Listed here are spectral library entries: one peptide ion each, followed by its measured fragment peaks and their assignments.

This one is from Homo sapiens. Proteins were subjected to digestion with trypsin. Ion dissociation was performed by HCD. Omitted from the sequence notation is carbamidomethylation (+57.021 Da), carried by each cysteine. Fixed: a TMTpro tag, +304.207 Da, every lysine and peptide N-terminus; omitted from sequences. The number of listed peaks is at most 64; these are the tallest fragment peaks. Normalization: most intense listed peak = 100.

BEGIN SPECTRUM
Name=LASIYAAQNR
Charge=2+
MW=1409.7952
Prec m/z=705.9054
Mass	norm. int.	label
110.071	14
112.087	5	imm. R-NH3
120.081	8
136.075	18	imm. Y
138.853	4
138.964	4
158.092	7	y1-NH3
161.186	3
162.181	3
175.119	25	y1
200.102	3
230.171	8
232.177	4
233.181	5
235.107	3
272.135	8	y2-NH3
289.161	5	y2
305.215	14	intact tag
366.140	3
382.182	3
390.305	11	a1
400.193	4	y3-NH3
404.283	3
417.218	3	y3
418.299	21	b1
426.762	3
451.321	7
454.204	4
471.230	3	y4-NH3
488.254	7	y4
489.336	8	b2
508.343	6
558.357	3	b3-H2O
559.291	7	y5
576.368	14	b3
661.455	3	a4
671.442	4	b4-H2O
689.452	22	b4
722.356	9	y6
835.440	5	y7
852.516	15	b5
905.450	5	y8-NH3
906.454	6
922.470	13	y8
923.564	9	b6
993.507	27	y9
994.488	7
1106.594	7
1178.624	7
1181.634	6
1231.642	6
1232.639	16
1236.653	7
1238.656	9
1248.665	28
1249.662	80
1250.662	100
1253.673	37
1254.676	41
1255.680	47
1277.657	4
1280.668	5
1282.672	3
1283.670	3
END SPECTRUM
Confidence: confident

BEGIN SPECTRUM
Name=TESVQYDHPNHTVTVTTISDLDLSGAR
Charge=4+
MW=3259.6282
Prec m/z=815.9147
Mass	norm. int.	label
110.071	44	imm. H
136.075	10	imm. Y
156.076	10
173.128	17	int(TV-CO)
175.118	17	y1
185.092	10
187.144	13
201.123	17	int(TV)
284.160	9
390.209	15	y4
503.293	48	y5
528.928	8
529.263	9
535.306	9	b2
538.260	10	b11+++
538.595	13	b11+++ isotope
556.607	9
556.941	13
562.945	9
565.939	24
566.273	32
571.943	21	b12+++
572.277	29	b12+++ isotope
599.296	10
604.326	9	b3-H2O
605.296	9
618.318	33	y6
622.337	25	b3
626.641	8
626.974	16
632.312	8
632.644	44
632.810	12	b8++
632.978	73
638.648	12	b14+++
638.982	17	b14+++ isotope
699.684	15
721.407	19	b4
731.402	41	y7
738.357	20	b10++
792.889	12
806.886	24	b11++
835.399	8
835.900	9
846.429	32	y8
848.408	16	b12-H2O++
848.906	19	b12-H2O++ isotope
849.462	11	b5
857.411	10	b12++
857.912	14	b12++ isotope
898.441	11
906.944	11	b13++
907.446	16	b13++ isotope
933.461	100	y9
948.464	20	b14-H2O++
948.964	30	b14-H2O++ isotope
957.969	11
998.499	8
1007.505	8
1046.545	27	y10
1127.553	28	b7
1147.592	21	y11
1248.639	19	y12
1264.612	12	b8
END SPECTRUM
Confidence: confident

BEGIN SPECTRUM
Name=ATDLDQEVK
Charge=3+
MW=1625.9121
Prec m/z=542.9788
Mass	norm. int.	label
110.071	10
175.119	2
183.113	6
199.071	1
201.123	5	int(DL-CO)
209.056	2
213.087	1
226.082	3
227.066	2
229.118	7	int(DL)
230.112	2	int(QE-CO)
230.149	2
230.171	8
240.098	3	int(QE-H2O)
241.082	7
244.092	9	int(DQ)
258.108	6	int(QE)
275.698	2	y2++
287.662	3
294.145	1
296.087	2
305.215	6	intact tag
328.114	2
344.144	1	int(DLD)
348.258	2	a1
353.208	2
356.108	4
373.135	2	int(DQE)
376.252	15	b1
388.289	3
392.247	2
395.243	4	y4-H2O++
401.717	1
410.722	1
421.720	1
433.274	1
435.717	2
450.317	2
451.320	72	y1
459.289	3	b2-H2O
461.306	1
477.299	10	b2
520.343	2
539.273	1
549.386	1
550.388	41	y2
574.315	3	b3-H2O
591.322	3
592.326	100	b3
644.371	7
661.421	4	y3-H2O
677.415	3	a4
679.430	12	y3
705.409	29	b4
733.368	7
757.455	3
764.376	1
790.462	4	y4-NH3
802.424	2	b5-H2O
820.436	33	b5
837.459	2
920.498	1	a6
948.495	5	b6
1077.537	2	b7
END SPECTRUM
Confidence: confident

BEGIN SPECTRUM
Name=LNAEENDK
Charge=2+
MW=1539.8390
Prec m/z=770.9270
Mass	norm. int.	label
110.071	16
149.470	7
171.798	7
175.118	18
187.058	8
207.831	7
227.748	22
230.171	40
232.179	9
233.182	28
305.215	65	intact tag
307.073	7
388.290	15
390.305	32	a1
412.542	8
417.297	8
418.300	73	b1
435.327	9
436.881	7
451.321	100	y1
479.894	8
497.178	7
504.344	9	a2
532.343	59	b2
566.347	23	y2
603.378	30	b3
631.436	7
680.389	35	y3
704.427	9	a4
732.422	48	b4
762.418	17	p-NH3++
765.444	9
809.436	19	y4
861.466	26	b5
920.462	10	y5-H2O
938.474	19	y5
975.510	19	b6
1009.515	14	y6
1074.503	8
1090.535	51	b7
1108.550	10
1123.556	36	y7
1236.636	22
1257.504	8
1362.686	21
1364.686	16
1366.704	12
1367.691	14
1368.707	16
1378.722	19
1379.709	68
1380.709	79
1383.720	57
1385.718	59
1423.746	8
END SPECTRUM
Confidence: confident